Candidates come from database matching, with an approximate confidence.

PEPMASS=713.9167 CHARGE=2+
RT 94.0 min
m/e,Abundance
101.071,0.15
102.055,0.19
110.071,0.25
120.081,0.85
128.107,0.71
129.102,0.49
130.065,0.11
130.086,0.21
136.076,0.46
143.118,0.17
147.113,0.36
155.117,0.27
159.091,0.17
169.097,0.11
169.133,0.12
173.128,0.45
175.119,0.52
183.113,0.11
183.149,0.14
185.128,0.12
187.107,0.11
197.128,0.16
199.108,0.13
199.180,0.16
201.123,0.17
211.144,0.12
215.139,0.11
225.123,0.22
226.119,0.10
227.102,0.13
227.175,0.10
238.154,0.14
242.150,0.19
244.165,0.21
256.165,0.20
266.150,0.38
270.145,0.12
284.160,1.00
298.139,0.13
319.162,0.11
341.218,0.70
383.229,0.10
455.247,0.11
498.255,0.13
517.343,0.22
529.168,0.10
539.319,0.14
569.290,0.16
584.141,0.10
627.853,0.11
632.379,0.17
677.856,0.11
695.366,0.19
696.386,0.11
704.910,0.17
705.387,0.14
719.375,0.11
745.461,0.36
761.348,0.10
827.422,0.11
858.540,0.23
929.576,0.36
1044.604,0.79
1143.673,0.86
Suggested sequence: [+42.0106]-LQVDALIDTIKR
Estimated probability: 0.80
Other contenders: none
Precursor neutral mass: 1425.819 Da
Identified fragments: 101.07: immonium Q; 128.11: a1; 175.12: y1; 185.13: internal AL; 197.13: internal TI-H2O; 199.18: internal LI-CO; 215.14: internal TI; 227.18: internal LI; 256.17: a2; 266.15: b2-H2O; 284.16: b2; 383.23: b3; 498.26: b4; 517.34: y4; 569.29: b5; 627.85: y11-NH3(2+); 704.91: precursor-H2O(2+); 745.46: y6; 858.54: y7; 929.58: y8; 1044.60: y9; 1143.67: y10

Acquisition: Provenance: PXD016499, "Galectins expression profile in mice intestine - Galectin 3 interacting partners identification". Source organism: Mus musculus. Experimental condition: strain: C57BL/6; material: jejunum enterocytes. The protein sample was treated with trypsin for digestion. Tandem mass spectra were obtained by HCD.